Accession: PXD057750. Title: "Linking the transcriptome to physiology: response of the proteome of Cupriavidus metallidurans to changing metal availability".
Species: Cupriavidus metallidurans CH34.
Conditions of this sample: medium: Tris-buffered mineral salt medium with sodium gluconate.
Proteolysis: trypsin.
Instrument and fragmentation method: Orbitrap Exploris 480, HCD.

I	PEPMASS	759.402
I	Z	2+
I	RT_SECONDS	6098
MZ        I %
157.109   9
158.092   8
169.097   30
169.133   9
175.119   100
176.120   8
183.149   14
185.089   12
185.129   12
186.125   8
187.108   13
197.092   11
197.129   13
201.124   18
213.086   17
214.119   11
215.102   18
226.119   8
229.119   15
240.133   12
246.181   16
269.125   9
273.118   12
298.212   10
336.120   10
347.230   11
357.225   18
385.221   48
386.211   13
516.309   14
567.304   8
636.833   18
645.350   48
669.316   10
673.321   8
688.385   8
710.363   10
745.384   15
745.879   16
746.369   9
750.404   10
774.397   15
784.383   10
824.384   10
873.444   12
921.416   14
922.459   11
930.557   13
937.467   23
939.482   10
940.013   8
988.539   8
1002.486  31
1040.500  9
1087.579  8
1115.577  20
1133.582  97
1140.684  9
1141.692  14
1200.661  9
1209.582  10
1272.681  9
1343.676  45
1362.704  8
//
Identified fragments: 175.12 [y1 +R] | 516.31 [y4 +LLD] | 645.35 [y5 +E] | 774.40 [y6 +E] | 937.47 [y7 +Y] | 1133.58 [y9 +PV] | 567.30 [y9++] | 229.12 [b2 +VE] | 385.22 [b3 +R] | 873.44 [b7] | 1002.49 [b8 +E] | 1115.58 [b9 +L] | 1343.68 [b11 +LD] | 157.11 [y1-H2O] | 158.09 [y1-NH3] | 273.12 [y2-NH3] | 1272.68 [y10-NH3] | 636.83 [y10-NH3++] | 201.12 [a2] | 357.23 [a3] | 1087.58 [a9] | 750.40 [p-H2O++] | 169.13 [int(PV-CO)] | 197.13 [int(PV)] | 176.12 [y1 13C]
Top hit: VERPVYEELLDR (0.99)
Molecular formula: C67H108N18O22
Intensity explained: 58%
Backbone bonds with an ion: 8 of 11
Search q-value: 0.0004
From protein: Gamma-Glu-gamma-aminobutyraldehyde dehydrogenase, NAD(P)H-dependent (puuC, Q1LQL3)
Observed mass: 1516.789 Da
Specificity: one end was not made by the enzyme
Order not shown by the fragments: V1-E2, P4-V5, L10-D11